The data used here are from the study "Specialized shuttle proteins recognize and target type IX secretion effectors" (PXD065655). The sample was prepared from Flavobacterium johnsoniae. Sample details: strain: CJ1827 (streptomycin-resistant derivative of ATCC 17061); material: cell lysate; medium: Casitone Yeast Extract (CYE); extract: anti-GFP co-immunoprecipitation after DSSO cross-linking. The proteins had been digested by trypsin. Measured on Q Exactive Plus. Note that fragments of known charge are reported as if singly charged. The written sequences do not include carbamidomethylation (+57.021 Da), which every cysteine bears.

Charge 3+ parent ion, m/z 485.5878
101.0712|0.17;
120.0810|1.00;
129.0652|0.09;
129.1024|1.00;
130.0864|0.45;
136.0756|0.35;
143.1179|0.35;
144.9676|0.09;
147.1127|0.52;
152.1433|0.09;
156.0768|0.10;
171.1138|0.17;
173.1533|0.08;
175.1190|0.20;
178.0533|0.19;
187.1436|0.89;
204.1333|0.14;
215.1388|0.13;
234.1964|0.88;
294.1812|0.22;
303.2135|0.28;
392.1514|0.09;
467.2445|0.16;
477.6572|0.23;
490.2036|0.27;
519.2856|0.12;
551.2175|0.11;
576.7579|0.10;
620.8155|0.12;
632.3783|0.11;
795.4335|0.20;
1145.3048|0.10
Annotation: imm Q 101.0712 | imm Y 136.0756 | y1 175.1190 | a2 187.1436 | b2 215.1388 | y2 303.2135 | y4 519.2856 | y10++ 620.8155 | y5 632.3783 | y6 795.4335
Proposed sequence: TLTDTQYLTDKR
Est. probability: 0.99
Mods: none
Theoretical neutral mass: 1453.7413 Da
Precursor mass error: +0.2 ppm
Intensity explained: 29%
Backbone bonds with an ion: 6 of 11
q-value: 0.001
Order taken from the database: T1-L2, T3-Q6, T9-D10